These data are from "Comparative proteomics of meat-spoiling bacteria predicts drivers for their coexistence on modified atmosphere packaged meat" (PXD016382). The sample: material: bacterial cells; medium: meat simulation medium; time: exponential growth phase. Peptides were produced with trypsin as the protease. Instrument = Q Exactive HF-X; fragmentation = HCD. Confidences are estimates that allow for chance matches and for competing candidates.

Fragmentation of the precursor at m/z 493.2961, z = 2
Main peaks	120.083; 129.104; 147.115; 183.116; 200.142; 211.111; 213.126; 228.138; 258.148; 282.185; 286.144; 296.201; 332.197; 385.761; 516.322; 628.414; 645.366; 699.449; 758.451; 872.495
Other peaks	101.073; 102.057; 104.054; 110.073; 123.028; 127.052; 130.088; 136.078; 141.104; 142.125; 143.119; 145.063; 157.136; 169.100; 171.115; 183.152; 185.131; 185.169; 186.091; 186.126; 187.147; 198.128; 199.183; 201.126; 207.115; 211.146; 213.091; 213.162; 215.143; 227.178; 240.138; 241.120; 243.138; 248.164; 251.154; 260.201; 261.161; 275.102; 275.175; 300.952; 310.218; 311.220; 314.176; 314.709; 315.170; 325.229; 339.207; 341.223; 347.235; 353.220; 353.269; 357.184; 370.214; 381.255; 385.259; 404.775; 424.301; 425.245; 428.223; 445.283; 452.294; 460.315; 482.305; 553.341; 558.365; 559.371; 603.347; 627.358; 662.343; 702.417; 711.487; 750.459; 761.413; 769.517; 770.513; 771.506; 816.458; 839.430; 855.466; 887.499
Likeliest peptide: LNIEALGQK
Estimated probability: 99%
Could also be: none
Molecular formula: C43H76N12O14 | Error: +17.5 ppm | Explained intensity: 47% | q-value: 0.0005 | Observed mass: 984.578 Da
Peak annotations:
  258.148 y2-NH3
  228.138 b2
  758.451 y7
  516.322 y5
  645.366 y6
  332.197 y3
  872.495 y8
  129.104 y1-H2O
  147.115 y1
  200.142 a2
  211.111 b2-NH3
  445.283 y4
  171.115 int(LG)
  130.088 y1-NH3
  143.119 int(LG-CO)
  215.143 int(IE-CO)
  101.073 imm(Q)
  627.358 y6-H2O
  314.176 int(IEA)
  357.184 int(NIE)
  855.466 y8-NH3
  185.131 int(AL)
  275.175 y2
  186.091 int(GQ)
  341.223 b3
  243.138 int(IE)
  102.057 imm(E)
  315.170 y3-NH3
  428.223 int(NIEA)
  157.136 int(AL-CO)
  370.214 int(ALGQ)